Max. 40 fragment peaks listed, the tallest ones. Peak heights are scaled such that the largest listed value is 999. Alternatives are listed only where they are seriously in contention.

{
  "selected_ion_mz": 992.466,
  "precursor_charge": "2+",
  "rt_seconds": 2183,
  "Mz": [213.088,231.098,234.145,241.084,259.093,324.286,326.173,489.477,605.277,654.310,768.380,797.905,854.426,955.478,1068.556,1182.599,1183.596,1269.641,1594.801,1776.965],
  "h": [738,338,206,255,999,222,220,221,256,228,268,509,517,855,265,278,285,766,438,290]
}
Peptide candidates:
#1 EEMPDLSNLTSLYQESK, near certain
Modifications: none
Molecular formula: C84H134N20O33S
Monoisotopic mass: 1982.9143 Da
Intensity explained: 85%
Cleavages seen: 9 of 16
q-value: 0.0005
Neutral mass: 1982.917 Da
Labelled peaks:
y2: 234.145
y5: 654.310
y7: 854.426
y8: 955.478
y9: 1068.556
y10: 1182.599
y11: 1269.641
y14: 1594.801
y14²⁺: 797.905
b2: 259.093
b2-H2O: 241.084
a2: 231.098
internal PD: 213.088
internal PDL: 326.173
y10 iso1: 1183.596

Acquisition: Conditions of this sample: organism: Plasmodium falciparum; strain: NF54; extract: streptavidin pull-down of biotinylated proteins; method: nanoLC-MS/MS Orbitrap Exploris 480 DDA positive mode. The proteins were cleaved with trypsin. Fragmented using HCD.